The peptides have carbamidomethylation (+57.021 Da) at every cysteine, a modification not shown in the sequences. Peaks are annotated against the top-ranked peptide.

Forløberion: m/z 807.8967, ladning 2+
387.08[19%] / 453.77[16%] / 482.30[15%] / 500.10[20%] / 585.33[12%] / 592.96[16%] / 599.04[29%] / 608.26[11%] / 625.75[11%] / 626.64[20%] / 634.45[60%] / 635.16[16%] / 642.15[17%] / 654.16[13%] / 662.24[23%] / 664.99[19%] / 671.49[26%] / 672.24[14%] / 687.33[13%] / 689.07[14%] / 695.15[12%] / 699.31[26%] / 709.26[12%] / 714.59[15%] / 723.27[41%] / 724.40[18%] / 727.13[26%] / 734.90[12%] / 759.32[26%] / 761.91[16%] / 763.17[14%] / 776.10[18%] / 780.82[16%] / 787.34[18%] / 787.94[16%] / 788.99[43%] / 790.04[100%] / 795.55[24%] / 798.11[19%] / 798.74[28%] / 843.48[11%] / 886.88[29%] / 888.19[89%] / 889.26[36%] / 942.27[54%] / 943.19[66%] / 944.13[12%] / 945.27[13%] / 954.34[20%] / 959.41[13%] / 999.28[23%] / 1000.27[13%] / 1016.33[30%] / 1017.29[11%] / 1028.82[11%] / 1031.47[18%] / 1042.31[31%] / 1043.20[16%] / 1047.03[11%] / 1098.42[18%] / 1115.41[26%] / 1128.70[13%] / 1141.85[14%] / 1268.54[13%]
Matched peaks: y6+ = 662.24; y8+ +PE = 888.19; y9+ +Q = 1016.33; y10+ +V = 1115.41; y12++ +DI = 672.24; y14++ +SS = 759.32; b5+ = 500.10; b6+ +V = 599.04; b7+ +Q = 727.13; b12+ = 1268.54; y9-NH3+ = 999.28; y10-NH3+ = 1098.42; b7-H2O+ = 709.26; b4+ or y4-NH3+ = 387.08; precursor-H2O++ = 798.74; y8+ 13C = 889.26; y9-NH3+ 13C = 1000.27; y9+ 13C = 1017.29
Proposed peptide: PSSDIVQPEEEGSIK (confident)
Modifications: none; Bonds covered: 7 of 14; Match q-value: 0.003; Protein: Uncharacterized protein (KP509_07G019100, A0A8T2UCG8); Observed mass: 1613.779 Da; Order not shown by the fragments: D4-I5, P8-E9, E10-G12, S13-K15

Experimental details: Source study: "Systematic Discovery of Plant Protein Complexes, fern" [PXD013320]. The sample under study is from Ceratopteris richardii. Recorded for this sample: run type: fraction series; material: frond extract; extract: native extract, size exclusion chromatography. The peptides result from digestion with trypsin. The instrument in this experiment was Orbitrap Fusion. MS2 resolution: low (0.5 m/z tolerance).